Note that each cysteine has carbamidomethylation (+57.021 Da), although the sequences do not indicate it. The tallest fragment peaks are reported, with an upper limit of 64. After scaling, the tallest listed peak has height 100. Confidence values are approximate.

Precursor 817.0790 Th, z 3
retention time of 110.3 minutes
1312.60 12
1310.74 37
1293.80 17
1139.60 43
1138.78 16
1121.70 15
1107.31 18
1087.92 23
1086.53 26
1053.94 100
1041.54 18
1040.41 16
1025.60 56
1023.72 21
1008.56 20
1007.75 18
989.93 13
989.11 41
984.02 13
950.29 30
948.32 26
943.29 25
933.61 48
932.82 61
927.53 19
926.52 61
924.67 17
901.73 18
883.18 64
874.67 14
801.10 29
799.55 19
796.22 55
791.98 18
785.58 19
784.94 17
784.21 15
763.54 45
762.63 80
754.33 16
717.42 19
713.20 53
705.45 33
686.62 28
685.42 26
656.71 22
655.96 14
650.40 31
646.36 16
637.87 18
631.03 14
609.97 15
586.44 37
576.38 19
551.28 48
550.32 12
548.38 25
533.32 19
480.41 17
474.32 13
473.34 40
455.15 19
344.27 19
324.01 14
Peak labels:
  551.28 y4
  650.40 y5
  1040.41 y8
  1139.60 y9
  656.71 y11 2+
  713.20 y12 2+
  883.18 y15 2+
  932.82 y16 2+
  989.11 y17 2+
  1053.94 y18 2+
  344.27 b3
  473.34 b4
  586.44 b5
  685.42 b6
  1025.60 b9
  1138.78 b10
  1310.74 b12
  655.96 b12 2+
  705.45 b13 2+
  950.29 b17 2+
  1007.75 b18 2+
  1087.92 b19 2+
  533.32 y4-H2O
  1008.56 b9-NH3
  762.63 y13 2+ or b14 2+
  926.52 y7 or b8
  1121.70 b10-NH3 or y9-H2O
  474.32 b4 M+1
Top candidate: (+27.99)-SEVELVQIVIDGVNYLVDCEK (probable, 85%)
Molecular formula: C107H173N25O38S
Calculated monoisotopic mass: 2448.2094 Da
Error: +2.4 ppm
Bonds covered: 12 of 20
Protein's organism: Mus musculus
Neutral mass: 2448.215 Da
Order not fixed by the main ion series: S1-V3, Q7-V9, D11-G12, N14-L16, E20-K21

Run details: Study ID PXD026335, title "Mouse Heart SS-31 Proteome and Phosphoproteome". Sample species: Mus musculus. Conditions of this sample: material: heart; extract: phosphopeptide enrichment (Fe-IMAC); method: LTQ Orbitrap Velos, CID ion trap MS/MS. Proteolysis was carried out with trypsin. The peptide ions were fragmented by CID. Fragments were measured at unit resolution, so match them within 0.5 m/z.